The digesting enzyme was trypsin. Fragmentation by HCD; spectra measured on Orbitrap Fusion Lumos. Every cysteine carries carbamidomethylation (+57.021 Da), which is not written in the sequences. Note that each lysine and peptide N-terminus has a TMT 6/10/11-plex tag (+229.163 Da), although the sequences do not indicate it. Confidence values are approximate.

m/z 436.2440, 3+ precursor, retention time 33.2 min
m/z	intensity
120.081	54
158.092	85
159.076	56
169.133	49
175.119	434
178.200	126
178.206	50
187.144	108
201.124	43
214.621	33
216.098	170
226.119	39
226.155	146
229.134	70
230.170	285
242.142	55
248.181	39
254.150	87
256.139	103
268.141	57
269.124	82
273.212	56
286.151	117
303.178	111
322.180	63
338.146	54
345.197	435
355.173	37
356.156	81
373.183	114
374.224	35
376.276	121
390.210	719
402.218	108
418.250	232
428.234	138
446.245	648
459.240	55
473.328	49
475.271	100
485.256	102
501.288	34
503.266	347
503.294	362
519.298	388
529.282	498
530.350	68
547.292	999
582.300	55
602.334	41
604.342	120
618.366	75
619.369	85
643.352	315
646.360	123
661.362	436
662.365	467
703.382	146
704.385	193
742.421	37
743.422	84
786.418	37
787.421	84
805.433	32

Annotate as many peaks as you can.
| m/z | ion |
|---|---|
| 175.119 | y1 |
| 303.178 | y2 |
| 390.210 | y3 |
| 503.294 | y4 |
| 604.342 | y5 |
| 661.362 | y6 |
| 254.150 | y7 3+ |
| 345.197 | b1 |
| 446.245 | b2 |
| 547.292 | b3 |
| 646.360 | b4 |
| 703.382 | b5 |
| 158.092 | y1-NH3 |
| 286.151 | y2-NH3 |
| 373.183 | y3-NH3 |
| 643.352 | y6-H2O |
| 322.180 | y6-H2O 2+ |
| 742.421 | y7-H2O |
| 428.234 | b2-H2O |
| 529.282 | b3-H2O |
| 786.418 | b6-H2O |
| 418.250 | a2 |
| 519.298 | a3 |
| 618.366 | a4 |
| 159.076 | int GT |
| 201.124 | int TV |
| 216.098 | int SQ |
| 230.170 | intact tag |

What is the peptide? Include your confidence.
DTTVGTLSQR
Chance of being right: 99%